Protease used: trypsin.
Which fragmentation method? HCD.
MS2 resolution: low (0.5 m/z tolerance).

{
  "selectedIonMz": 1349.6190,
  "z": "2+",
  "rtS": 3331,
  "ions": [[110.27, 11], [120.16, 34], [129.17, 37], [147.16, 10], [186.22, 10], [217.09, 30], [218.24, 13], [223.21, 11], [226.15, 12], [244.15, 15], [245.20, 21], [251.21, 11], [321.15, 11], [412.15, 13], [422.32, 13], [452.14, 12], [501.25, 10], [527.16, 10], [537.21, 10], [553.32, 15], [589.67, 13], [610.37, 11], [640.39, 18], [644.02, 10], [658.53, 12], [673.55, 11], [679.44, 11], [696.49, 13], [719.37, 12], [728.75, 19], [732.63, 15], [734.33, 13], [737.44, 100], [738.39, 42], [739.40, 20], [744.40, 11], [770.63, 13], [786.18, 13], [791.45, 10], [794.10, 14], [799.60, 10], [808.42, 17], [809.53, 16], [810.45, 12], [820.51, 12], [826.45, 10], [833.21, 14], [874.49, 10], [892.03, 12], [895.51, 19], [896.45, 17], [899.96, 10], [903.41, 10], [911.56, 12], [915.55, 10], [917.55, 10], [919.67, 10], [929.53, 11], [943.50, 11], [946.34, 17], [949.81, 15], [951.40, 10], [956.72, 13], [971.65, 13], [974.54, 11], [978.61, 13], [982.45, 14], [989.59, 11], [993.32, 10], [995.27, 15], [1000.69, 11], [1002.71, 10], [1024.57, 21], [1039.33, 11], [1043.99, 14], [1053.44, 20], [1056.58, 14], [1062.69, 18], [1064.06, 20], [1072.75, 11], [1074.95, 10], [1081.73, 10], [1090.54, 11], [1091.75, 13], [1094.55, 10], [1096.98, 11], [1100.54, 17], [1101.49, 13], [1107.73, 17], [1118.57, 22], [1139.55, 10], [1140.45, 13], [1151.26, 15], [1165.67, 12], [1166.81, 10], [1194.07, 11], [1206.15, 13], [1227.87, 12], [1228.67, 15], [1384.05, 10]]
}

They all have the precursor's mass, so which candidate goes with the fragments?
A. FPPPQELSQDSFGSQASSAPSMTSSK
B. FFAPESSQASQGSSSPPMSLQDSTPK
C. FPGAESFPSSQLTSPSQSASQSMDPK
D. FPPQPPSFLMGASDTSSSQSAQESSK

Answer: A
A count of matched b and y ions gives 17 for A, 6 for B, 8 for C and 6 for D.

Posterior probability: 99%
Fragment matches:
ion	m/z
y7+	737.44
y7+ M+1	738.39
y1-H2O+	129.17
a2+	217.09
b2+	245.20
b9+	1024.57
y11+	1053.44
y9+	895.51
y6+	640.39
y8+	808.42
b7+	809.53
y5+	553.32
y10+	982.45
y4+	422.32
b6+	696.49
y7-H2O+	719.37
y3+	321.15
b6-NH3+	679.44
b7-H2O+ or y8-NH3+	791.45
b10+	1139.55
y1+	147.16